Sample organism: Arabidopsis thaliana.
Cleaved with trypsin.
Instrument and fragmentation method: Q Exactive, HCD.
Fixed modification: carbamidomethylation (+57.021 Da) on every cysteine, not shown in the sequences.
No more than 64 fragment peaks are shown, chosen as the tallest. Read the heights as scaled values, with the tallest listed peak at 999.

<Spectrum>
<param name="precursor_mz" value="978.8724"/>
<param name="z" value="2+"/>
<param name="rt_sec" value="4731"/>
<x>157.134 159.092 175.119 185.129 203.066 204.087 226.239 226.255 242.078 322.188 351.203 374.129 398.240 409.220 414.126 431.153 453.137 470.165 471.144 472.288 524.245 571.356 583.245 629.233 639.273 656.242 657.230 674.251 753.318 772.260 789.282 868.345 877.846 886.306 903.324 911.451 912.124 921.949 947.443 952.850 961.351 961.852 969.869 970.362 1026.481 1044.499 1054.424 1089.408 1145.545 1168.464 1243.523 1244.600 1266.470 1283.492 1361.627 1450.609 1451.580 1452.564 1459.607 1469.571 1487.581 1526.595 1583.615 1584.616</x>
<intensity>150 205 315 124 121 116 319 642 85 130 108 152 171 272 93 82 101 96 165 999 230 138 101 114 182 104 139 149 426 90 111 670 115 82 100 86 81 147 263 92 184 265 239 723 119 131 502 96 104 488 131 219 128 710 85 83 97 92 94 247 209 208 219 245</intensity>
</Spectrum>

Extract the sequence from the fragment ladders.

Neutral precursor mass: 1955.730 Da, from m/z 978.8724 at charge 2+.

y ladder, read from the C-terminal end, beginning with water plus a proton (19.018):
y1 175.119: +156.101 = R
y2 322.188: +147.069 = F
y3 409.220: +87.032 = S
y4 524.245: +115.025 = D
y5 639.273: +115.028 = D
y6 753.318: +114.045 = N
y7 868.345: +115.027 = D
y8 1054.424: +186.079 = W
y9 1168.464: +114.040 = N
y10 1283.492: +115.028 = D
y11 1469.571: +186.079 = W
y12 1526.595: +57.024 = G
y13 1583.615: +57.020 = G
Final y -> MH+: 373.12 = residues left unassigned

The b series is read from the N-terminus and starts from a proton (1.007):
b2 203.066: +202.059 = a gap consistent with A + M, or D + S
b4 374.129: +171.063 = a gap consistent with G + N
b5 431.153: +57.024 = G
b7 674.251: +243.098 = a gap consistent with D + Q, or E + N, or G + W
b8 789.282: +115.031 = D
b9 903.324: +114.042 = N
b10 1089.408: +186.084 = W

Result: <gap 202.059><gap 171.063>GGWDNWDNDDSFR, incomplete where a mass is shown.

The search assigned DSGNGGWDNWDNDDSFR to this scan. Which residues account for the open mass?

DS weighs 202.059, for the gap of 202.059.
GN weighs 171.064, for the gap of 171.063.
Total: 1955.731 Da calculated, 1955.730 Da from the precursor.

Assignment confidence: firm
Interpreted peaks:
159.092	imm W
175.119	y1
203.066	b2
242.078	b3-H2O
322.188	y2
374.129	b4
409.220	y3
414.126	b5-NH3
431.153	b5
470.165	b6-H2O
471.144	b6-NH3
524.245	y4
639.273	y5
656.242	b7-H2O
657.230	b7-NH3
674.251	b7
753.318	y6
772.260	b8-NH3
789.282	b8
868.345	y7
877.846	y15^2
903.324	b9
969.869	prec-H2O^2
970.362	prec-NH3^2
1054.424	y8
1089.408	b10
1168.464	y9
1266.470	y10-NH3
1283.492	y10
1469.571	y11
1526.595	y12
1583.615	y13
1584.616	y13 iso1